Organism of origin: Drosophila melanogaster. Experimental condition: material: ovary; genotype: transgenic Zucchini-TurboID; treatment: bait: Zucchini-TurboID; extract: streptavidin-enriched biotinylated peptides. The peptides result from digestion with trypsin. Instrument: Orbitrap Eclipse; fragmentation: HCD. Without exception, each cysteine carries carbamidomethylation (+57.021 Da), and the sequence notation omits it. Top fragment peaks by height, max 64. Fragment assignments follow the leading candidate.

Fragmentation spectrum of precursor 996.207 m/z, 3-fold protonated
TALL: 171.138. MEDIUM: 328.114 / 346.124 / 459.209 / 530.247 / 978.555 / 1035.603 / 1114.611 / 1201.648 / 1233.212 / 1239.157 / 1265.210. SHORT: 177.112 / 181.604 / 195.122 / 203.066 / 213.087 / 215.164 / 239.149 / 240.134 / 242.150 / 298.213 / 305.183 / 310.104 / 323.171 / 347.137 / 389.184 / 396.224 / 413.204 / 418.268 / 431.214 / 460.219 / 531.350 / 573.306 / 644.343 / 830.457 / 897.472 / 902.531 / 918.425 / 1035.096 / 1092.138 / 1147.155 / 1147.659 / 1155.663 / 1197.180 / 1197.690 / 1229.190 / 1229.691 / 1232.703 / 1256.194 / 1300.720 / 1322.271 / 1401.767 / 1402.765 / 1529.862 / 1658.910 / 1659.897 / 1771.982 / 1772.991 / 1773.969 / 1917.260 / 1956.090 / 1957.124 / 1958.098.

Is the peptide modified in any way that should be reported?
Yes. Modification(s): acetylation on the N-terminus and oxidation on M6.

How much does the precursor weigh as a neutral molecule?
2985.599 Da = 3 × (m/z − 1.00728).

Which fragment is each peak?
346.124: b3
459.209: b4
1201.648: y11
328.114: b3-18
1114.611: y10
530.247: b5
1035.603: y19^2+i
978.555: y18^2
431.214: a4
902.531: y8
1772.991: y16+i
1402.765: y13+i
1197.690: y22-64^2+i
1035.096: y19^2
1401.767: y13
1229.691: y22^2+i
347.137: internal AM[+15.9949]Q
305.183: y3
1529.862: y14
1155.663: y21^2
918.425: b8
1300.720: y12
213.087: b2-18
1147.659: y21-17^2+i
298.213: internal LIA
1771.982: y16
1658.910: y15
1197.180: y22-64^2
1256.194: y23-17^2
1229.190: y22^2
389.184: internal M[+15.9949]QL
1956.090: y18
531.350: y5
418.268: y4
1147.155: y21-17^2

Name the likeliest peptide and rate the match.
[+42.0106]-TSDIAM[+15.9949]QLIAILEKTVSPDKNELLSAK
Match confidence: secure

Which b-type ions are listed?
b3, b4, b5 and b8.

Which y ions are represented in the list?
y3, y4, y5, y8, y10, y11, y12, y13, y14, y15, y16, y18, y19, y21 and y22.

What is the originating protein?
Importin subunit beta (Fs(2)Ket, O18388), residues 2 to 28.